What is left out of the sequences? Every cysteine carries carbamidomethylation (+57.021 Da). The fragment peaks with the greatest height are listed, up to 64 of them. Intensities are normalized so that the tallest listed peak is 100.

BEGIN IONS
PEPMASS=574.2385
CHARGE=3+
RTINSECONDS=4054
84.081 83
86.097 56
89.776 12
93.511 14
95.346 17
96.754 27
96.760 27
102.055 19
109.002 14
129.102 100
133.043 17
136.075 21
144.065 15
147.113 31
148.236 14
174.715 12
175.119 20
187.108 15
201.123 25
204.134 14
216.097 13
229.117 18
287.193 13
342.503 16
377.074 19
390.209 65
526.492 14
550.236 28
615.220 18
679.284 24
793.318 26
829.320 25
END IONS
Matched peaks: 175.119 y1, 390.209 y3, 550.236 y4, 679.284 y5, 793.318 y6, 615.220 b5, 829.320 b7, 102.055 imm. E, 133.043 imm. C(cam)
Likeliest peptide: NPECNVDVNECNTR - 99%
Precursor mass error: -0.2 ppm; Explained intensity: 29%; Cleavages seen: 7 of 13; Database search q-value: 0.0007; Protein match: Cubilin (TRIADDRAFT_53561, B3RPJ1); Location: 235-248

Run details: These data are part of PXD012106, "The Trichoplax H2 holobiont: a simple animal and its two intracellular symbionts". The material is from Trichoplax sp. H2. Sample details: material: whole animals. Protease used: trypsin. The mass spectrometer used was Q Exactive, with HCD as the fragmentation method.